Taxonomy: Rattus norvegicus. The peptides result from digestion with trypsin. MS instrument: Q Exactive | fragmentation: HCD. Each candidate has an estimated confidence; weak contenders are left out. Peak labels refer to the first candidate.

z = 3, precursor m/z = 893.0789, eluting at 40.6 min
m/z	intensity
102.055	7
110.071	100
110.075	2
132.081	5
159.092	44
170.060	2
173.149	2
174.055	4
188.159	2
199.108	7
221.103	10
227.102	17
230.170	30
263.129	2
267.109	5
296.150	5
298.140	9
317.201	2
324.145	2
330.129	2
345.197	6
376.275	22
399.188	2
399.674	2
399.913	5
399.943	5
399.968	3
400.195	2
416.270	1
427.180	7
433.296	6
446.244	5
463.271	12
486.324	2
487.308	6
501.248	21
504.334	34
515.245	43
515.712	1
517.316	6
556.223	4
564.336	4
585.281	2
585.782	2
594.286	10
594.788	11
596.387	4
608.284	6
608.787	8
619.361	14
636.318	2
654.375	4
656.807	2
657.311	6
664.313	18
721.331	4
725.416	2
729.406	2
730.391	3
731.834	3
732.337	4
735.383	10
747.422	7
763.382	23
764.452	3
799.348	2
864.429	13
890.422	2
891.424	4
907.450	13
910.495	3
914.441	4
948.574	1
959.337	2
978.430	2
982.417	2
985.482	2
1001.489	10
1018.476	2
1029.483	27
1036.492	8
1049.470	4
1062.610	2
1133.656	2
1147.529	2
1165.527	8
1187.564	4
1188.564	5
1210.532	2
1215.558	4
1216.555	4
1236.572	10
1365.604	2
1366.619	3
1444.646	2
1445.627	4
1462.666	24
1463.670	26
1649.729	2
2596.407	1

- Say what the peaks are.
  y1 +K(+229.16)	376.275
y2 +Q	504.334
y3 +D	619.361
y4 +Q	747.422
y5 +C(+57.02)	907.450
y6 +E	1036.492
y7 +E	1165.527
y8 +A	1236.572
y9 +E	1365.604
y10 +P	1462.666
y10++	731.834
b1 +(+229.16)-D	345.197
b2 +T	446.244
b3 +W(+31.99)	664.313
b4 +V	763.382
b6 +EH	1029.483
b6++	515.245
b7 +W	1215.558
b7++	608.284
b8++ +P	656.807
b9++ +E	721.331
y2-H2O	486.324
y2-NH3	487.308
y4-H2O	729.406
y4-NH3	730.391
y5-NH3	890.422
y6-H2O	1018.476
y7-H2O	1147.529
y10-H2O	1444.646
y10-NH3	1445.627
a1	317.201
a3	636.318
a4	735.383
a6	1001.489
a7	1187.564
internal PE-CO	199.108
internal PE	227.102
internal EH	267.109
internal HW-CO	296.150
internal PEA	298.140
internal HW	324.145
internal EAE	330.129
internal PEAE	427.180
internal PEAEE	556.223
immonium E	102.055
immonium H	110.071
immonium W	159.092
intact tag	230.170
b7++ isotope	608.787
y10++ isotope	732.337
a7 isotope	1188.564
b7 isotope	1216.555
y9 isotope	1366.619
y10 isotope	1463.670

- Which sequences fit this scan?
  * (+229.16)-DTW(+31.99)VEHWPEAEEC(+57.02)QDQK(+229.16) (probable)

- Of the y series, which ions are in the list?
  y1, y2, y3, y4, y5, y6, y7, y8, y9 and y10.